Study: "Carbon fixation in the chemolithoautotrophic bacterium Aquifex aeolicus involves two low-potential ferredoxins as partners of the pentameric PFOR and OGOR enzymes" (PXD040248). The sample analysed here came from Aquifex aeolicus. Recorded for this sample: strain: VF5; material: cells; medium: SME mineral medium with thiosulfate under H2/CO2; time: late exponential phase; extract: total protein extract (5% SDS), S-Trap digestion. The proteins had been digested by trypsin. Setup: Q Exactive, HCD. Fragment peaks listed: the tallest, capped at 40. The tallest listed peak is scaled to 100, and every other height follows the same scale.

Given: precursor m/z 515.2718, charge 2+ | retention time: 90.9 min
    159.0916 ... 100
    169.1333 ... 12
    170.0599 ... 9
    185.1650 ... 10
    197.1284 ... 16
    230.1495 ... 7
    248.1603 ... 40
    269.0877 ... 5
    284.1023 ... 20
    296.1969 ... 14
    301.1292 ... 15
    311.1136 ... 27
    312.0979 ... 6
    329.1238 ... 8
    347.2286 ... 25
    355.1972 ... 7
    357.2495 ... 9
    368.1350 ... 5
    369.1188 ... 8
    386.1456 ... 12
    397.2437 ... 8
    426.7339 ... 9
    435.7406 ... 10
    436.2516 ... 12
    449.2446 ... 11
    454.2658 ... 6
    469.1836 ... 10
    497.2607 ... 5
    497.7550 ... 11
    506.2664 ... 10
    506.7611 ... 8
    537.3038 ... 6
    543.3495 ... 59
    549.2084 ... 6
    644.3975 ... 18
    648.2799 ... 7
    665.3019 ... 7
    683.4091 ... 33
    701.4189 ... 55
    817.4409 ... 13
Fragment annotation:
m/z 248.1603: y2 +TK
m/z 347.2286: y3 +V
m/z 543.3495: y5 +PV
m/z 644.3975: y6 +T
m/z 701.4189: y7 +G
m/z 329.1238: b2 +[+27.9949]-NW
m/z 386.1456: b3 +G
m/z 230.1495: y2-H2O
m/z 683.4091: y7-H2O
m/z 435.7406: y8-NH3^2
m/z 311.1136: b2-H2O
m/z 312.0979: b2-NH3
m/z 368.1350: b3-H2O
m/z 369.1188: b3-NH3
m/z 469.1836: b4-H2O
m/z 665.3019: b6-H2O
m/z 301.1292: a2
m/z 506.2664: precursor-H2O^2
m/z 506.7611: precursor-NH3^2
m/z 169.1333: int(PV-CO)
m/z 197.1284: int(PV)
m/z 296.1969: int(PVV)
m/z 355.1972: int(GTPV)
m/z 397.2437: int(TPVV)
m/z 159.0916: imm(W)
Best candidate: [+27.9949]-NWGTPVVTK [medium]
Observed mass: 1028.529 Da